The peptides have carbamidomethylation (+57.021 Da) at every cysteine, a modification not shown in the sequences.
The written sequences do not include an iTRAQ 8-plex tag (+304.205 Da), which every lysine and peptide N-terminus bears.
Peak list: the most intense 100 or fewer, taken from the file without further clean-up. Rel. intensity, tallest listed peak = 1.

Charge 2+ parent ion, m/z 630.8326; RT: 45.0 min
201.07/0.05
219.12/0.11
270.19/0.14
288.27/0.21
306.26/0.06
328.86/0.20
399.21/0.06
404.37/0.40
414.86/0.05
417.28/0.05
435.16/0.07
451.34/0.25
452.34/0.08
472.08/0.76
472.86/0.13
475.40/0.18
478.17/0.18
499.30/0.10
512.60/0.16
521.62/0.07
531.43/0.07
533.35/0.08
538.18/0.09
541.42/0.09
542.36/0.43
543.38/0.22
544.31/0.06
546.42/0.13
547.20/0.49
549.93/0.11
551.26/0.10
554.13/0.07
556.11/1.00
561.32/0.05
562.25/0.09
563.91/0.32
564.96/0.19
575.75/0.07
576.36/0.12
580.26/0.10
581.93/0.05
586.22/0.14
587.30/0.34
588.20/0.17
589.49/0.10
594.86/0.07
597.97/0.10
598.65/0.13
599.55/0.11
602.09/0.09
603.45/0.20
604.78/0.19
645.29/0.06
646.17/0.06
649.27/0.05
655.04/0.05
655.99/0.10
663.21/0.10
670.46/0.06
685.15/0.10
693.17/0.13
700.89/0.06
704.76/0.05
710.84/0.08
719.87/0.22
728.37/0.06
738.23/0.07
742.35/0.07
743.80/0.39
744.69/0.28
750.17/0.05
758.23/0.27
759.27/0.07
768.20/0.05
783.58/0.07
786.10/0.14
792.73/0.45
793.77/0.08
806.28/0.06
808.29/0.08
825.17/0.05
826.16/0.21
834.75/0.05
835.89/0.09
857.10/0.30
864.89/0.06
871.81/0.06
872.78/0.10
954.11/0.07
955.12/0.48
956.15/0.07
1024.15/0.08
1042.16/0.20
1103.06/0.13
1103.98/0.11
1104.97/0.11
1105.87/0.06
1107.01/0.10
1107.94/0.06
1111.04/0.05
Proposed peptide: VATSYESSL [99%]
Modifications: only the fixed ones; Calculated monoisotopic mass: 1259.6552 Da; Precursor error: -3.6 ppm; Cleavages seen: 7 of 8; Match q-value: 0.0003; Protein: BR serine/threonine kinase 2 (Brsk2, A0A8I6ABA6); Precursor neutral mass: 1259.651 Da; Order not fixed by the main ion series: S8-L9
Ions assigned: 219.12 [y2], 576.36 [b3], 597.97 [y5], 663.21 [b4], 685.15 [y6], 768.20 [y7-H2O], 786.10 [y7], 808.29 [b5-H2O], 826.16 [b5], 857.10 [y8], 955.12 [b6], 956.15 [b6 isotope], 1024.15 [b7-H2O], 1042.16 [b7]

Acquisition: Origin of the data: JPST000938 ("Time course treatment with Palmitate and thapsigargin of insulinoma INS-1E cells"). Origin (species): Rattus rattus. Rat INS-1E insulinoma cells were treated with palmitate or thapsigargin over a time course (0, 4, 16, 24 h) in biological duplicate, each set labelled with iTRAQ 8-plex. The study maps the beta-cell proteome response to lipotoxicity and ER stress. Conditions of this sample: material: INS-1E insulinoma cells; strain: INS-1E. Digest: trypsin. The fragmentation method was CID, and the measurements were made on LTQ Orbitrap Velos. Fragment tolerance: 0.5 m/z.